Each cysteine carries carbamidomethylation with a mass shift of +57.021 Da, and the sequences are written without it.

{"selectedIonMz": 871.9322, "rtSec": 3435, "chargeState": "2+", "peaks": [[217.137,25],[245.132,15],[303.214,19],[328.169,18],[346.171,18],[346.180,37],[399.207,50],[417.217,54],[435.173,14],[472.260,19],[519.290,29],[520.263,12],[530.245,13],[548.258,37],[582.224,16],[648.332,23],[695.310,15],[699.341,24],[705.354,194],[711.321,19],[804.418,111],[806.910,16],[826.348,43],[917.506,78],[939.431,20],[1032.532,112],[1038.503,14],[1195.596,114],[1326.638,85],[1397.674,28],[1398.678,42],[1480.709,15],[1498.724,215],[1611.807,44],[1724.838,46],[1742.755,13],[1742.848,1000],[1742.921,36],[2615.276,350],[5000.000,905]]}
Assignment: MITAMYDLVGETDRK
Chance of being right: 0.99
Also possible: none
Molecular formula: C74H123N19O25S2
Calculated monoisotopic mass: 1741.8379 Da
Precursor error: +6.9 ppm
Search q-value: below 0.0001
Neutral mass: 1741.850 Da
Peaks accounted for: precursor at 1742.848 | y13 at 1498.724 | y6 at 705.354 | y10 at 1195.596 | y9 at 1032.532 | y7 at 804.418 | y11 at 1326.638 | y8 at 917.506 | b4 at 417.217 | b4-18 at 399.207 | y14 at 1611.807 | b7 at 826.348 | y12 iso1 at 1398.678 | b5 at 548.258 | b3 at 346.180 | y4 at 519.290 | y12 at 1397.674 | a2 at 217.137 | y12(2+) at 699.341 | y5 at 648.332 | b8 at 939.431 | y2 at 303.214 | b6 at 711.321 | b3-18 at 328.169 | y13-18 at 1480.709 | b2 at 245.132 | b9 at 1038.503 | b5-18 at 530.245 | a5 at 520.263

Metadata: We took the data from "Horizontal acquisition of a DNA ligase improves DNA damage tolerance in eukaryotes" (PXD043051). Source organism: Adineta vaga. Sample conditions: material: whole animal soluble protein extract. Enzymatic digestion was performed using trypsin. Instrument of acquisition: timsTOF Pro.